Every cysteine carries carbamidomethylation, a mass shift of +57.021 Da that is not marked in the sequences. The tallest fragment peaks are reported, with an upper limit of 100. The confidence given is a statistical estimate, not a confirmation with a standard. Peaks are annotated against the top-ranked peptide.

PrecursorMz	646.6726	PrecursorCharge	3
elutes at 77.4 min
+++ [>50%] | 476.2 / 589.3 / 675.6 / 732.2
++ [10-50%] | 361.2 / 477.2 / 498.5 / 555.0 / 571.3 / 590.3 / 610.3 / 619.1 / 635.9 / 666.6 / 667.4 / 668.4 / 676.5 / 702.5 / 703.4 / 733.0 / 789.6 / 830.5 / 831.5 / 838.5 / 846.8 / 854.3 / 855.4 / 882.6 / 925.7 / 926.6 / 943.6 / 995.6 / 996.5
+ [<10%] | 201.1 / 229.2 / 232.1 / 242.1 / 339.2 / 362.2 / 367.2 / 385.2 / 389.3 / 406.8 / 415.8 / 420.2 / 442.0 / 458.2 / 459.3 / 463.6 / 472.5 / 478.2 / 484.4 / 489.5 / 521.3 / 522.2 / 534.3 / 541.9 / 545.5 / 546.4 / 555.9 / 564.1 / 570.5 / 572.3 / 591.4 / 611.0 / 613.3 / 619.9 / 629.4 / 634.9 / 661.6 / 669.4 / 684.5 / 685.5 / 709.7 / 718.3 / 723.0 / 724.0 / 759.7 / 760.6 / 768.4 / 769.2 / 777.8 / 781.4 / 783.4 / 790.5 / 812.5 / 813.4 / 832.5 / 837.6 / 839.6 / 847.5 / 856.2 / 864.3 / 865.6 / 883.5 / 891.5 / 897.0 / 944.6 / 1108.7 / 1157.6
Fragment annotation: 232.1 (y2), 361.2 (y3), 362.2 (y3 13C), 458.2 (y4-H2O), 472.5 (y8++), 476.2 (y4), 477.2 (y4 13C), 489.5 (b9-H2O++), 498.5 (b9++), 534.3 (b5), 555.0 (b10++), 571.3 (y5-H2O), 589.3 (y5), 590.3 (y5 13C), 619.1 (b11++), 629.4 (y11++), 666.6 (b12-H2O++), 675.6 (b12++), 684.5 (y6-H2O), 702.5 (y6), 703.4 (y6 13C), 732.2 (b13++), 789.6 (b14++), 812.5 (y7-H2O), 813.4 (y7-NH3), 830.5 (y7), 831.5 (y7 13C), 854.3 (b15++), 865.6 (y15++), 882.6 (b16++), 943.6 (y8), 944.6 (y8 13C), 995.6 (b9), 996.5 (b9 13C), 1108.7 (b10)
Assignment: AHPDIFNSLLQILDEGR (prob. 0.99)
Calculated mass: 1937.0007 Da
Error: -2.4 ppm
Cleavages seen: 11 of 16
Order not fixed by the main ion series: A1-H2, P3-I5, N7-L9

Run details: Source species: Cutibacterium granulosum DSM 20700. Protease for the digest: trypsin. The instrument in this experiment was Orbitrap Fusion Lumos; ions were fragmented by CID. Fragment m/z values are accurate only to about 0.5.